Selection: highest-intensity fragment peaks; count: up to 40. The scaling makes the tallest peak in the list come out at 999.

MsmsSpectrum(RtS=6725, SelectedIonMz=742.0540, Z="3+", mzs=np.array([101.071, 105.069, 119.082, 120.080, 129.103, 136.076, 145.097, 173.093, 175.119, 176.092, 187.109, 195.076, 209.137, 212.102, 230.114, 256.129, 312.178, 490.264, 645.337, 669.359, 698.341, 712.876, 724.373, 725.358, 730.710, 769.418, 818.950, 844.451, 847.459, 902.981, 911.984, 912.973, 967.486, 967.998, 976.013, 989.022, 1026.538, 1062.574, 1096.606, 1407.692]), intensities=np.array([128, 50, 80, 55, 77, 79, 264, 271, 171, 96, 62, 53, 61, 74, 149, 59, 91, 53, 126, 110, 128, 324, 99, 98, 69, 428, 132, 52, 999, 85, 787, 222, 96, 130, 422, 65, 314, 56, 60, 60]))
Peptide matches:
1) TATQEGVISFW(+3.99)RGNTANVIR, 85%
2) other, 15%
Calculated monoisotopic mass: 2223.1396 Da
Error: +0.2 ppm
Share of listed intensity explained: 71%
Cleavages seen: 9 of 19
Organism: Saccharomyces cerevisiae
Order not fixed by the main ion series: T1-A2, F10-I19
Peak identities: y1 (175.119), y11++ (669.359), y12++ (712.876), y13++ (769.418), y14++ (818.950), y15++ (847.459), y16++ (911.984), y17++ (976.013), y18++ (1026.538), b2 (173.093), y16-H2O++ (902.981), b3-H2O (256.129), a2 (145.097), internal TQ-H2O (212.102), internal TQ (230.114), imm(Q) (101.071), imm(F) (120.080)

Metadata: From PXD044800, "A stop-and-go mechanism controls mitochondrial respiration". Organism: Saccharomyces cerevisiae. Sample conditions: material: mitochondria. Digestion: trypsin. MS used: Orbitrap Exploris 480.